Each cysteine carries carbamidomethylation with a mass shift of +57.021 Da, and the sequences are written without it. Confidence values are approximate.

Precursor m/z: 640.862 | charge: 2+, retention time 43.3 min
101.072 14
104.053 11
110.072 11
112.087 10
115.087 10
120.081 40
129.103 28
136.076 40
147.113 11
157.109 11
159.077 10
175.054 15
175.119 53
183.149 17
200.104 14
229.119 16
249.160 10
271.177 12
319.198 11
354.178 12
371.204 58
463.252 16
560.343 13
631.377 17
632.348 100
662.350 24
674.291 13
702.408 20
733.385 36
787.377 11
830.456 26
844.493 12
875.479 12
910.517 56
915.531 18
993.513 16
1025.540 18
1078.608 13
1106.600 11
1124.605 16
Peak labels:
175.119: y1
910.517: y7
1025.540: y8
1124.605: y9
371.204: b3
830.456: b7
993.513: b8
1106.600: b9
157.109: y1-H2O
271.177: y2-NH3
354.178: b3-NH3
1078.608: a9
632.348: parent-NH3^2+
200.104: internal AQ
101.072: immonium Q
112.087: immonium R-NH3
120.081: immonium F
136.076: immonium Y
Ranking: {"RVDFLAQYLR": "99%"}
Chemical formula: C59H93N17O15
Share of listed intensity explained: 60%
Measured neutral mass: 1279.709 Da

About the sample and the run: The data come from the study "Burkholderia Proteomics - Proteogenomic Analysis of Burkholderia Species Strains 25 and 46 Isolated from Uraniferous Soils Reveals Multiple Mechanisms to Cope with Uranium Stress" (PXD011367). The material is from Burkholderia sp. H5.7(2011). Sample details: strain: SRS-46; genome: SAMN08567954; material: cells; treatment: untreated (no uranium); dose: 0 µM uranium; time: 1 day; medium: 4 M medium with 0.04% yeast extract. The peptides come from proteins digested with trypsin. The peptides were measured on Q Exactive.